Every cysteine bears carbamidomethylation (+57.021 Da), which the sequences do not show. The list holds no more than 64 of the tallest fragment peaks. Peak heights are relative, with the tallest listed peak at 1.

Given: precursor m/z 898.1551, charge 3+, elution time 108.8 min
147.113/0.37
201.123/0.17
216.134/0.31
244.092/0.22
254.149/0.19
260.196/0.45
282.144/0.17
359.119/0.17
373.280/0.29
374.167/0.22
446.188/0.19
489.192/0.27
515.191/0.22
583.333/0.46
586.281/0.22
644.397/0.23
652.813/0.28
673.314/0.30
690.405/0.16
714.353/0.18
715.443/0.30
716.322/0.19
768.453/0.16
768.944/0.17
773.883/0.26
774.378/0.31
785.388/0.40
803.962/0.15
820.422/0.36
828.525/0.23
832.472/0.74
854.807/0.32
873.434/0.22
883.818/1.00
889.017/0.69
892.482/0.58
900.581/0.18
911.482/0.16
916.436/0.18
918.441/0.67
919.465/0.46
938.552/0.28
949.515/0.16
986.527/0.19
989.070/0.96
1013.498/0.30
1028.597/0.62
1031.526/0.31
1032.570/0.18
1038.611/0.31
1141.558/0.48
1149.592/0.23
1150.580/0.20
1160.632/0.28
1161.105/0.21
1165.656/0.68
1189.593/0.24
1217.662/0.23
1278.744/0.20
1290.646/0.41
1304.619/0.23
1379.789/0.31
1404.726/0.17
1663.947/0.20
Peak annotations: 147.113 = y1 +K, 260.196 = y2 +L, 373.280 = y3 +L, 644.397 = y6 +AAE, 715.443 = y7 +A, 828.525 = y8 +L, 1028.597 = y10 +EA, 1165.656 = y11 +H, 583.333 = y11++, 1278.744 = y12 +L, 1379.789 = y13 +T, 690.405 = y13++, 768.453 = y15++ +GV, 803.962 = y16++ +A, 1663.947 = y17 +G, 832.472 = y17++, 889.017 = y18++ +I, 938.552 = y19++ +V, 989.070 = y20++ +T, 1038.611 = y21++ +V, 1217.662 = y24++ +DDQ, 854.807 = y25+++ +K, 374.167 = b3 +[Carbamyl]-SKD, 489.192 = b4 +D, 716.322 = b6 +QV, 916.436 = b8 +TV, 892.482 = precursor-NH3+++, 201.123 = int VT, 244.092 = int DQ, 359.119 = int DDQ
Sequences that fit:
- [Carbamyl]-SKDDQVTVIGAGVTLHEALAAAELLK	secure
Modifications: carbamylation on the N-terminus
Theoretical neutral mass: 2691.4443 Da
Explained intensity: 51%
Backbone bonds with an ion: 21 of 25
Species: Homo sapiens
Observed mass: 2691.443 Da

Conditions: Taxon: Homo sapiens. Sample details: strain: NB4; material: cells; medium: RPMI-1640; method: label-free nanoLC-MS/MS, Q Exactive, Top10 HCD. The digest was prepared with trypsin. Frag. method: HCD.